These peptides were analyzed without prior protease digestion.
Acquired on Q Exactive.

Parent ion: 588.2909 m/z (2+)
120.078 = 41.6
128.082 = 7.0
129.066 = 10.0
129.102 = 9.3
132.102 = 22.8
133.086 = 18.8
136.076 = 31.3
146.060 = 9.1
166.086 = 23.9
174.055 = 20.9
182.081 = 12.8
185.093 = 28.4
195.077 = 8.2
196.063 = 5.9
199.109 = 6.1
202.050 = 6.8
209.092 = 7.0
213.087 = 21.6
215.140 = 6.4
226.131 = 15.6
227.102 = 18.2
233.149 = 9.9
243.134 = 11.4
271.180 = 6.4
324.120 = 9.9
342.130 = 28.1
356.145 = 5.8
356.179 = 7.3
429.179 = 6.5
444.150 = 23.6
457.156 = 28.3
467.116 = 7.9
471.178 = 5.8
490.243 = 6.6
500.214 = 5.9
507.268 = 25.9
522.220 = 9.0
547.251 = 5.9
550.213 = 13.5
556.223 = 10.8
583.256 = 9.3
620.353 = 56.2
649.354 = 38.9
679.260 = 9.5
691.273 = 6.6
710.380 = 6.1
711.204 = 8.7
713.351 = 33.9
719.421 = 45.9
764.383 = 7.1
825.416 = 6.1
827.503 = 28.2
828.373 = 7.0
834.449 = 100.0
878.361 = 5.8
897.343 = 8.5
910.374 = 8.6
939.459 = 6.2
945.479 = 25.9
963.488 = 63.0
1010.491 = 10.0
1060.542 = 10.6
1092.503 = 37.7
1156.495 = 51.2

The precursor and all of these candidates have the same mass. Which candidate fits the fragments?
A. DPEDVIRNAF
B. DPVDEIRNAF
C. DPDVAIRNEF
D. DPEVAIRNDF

Final answer: A, DPEDVIRNAF. Matched b and y ions stand at 14 for A, 10 for B, 5 for C and 7 for D.

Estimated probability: 99%
Annotation: 166.086 y1+, 185.093 a2+, 195.077 b2-H2O+, 199.109 internal PE-CO, 209.092 internal PE-H2O, 213.087 b2+, 227.102 internal PE, 324.120 b3-H2O+, 342.130 b3+, 457.156 b4+, 490.243 y4-NH3+, 507.268 y4+, 556.223 b5+, 620.353 y5+, 710.380 internal PEDVIR, 719.421 y6+, 825.416 b7+, 834.449 y7+, 939.459 b8+, 945.479 y8-H2O+, 963.488 y8+, 1010.491 b9+, 1060.542 y9+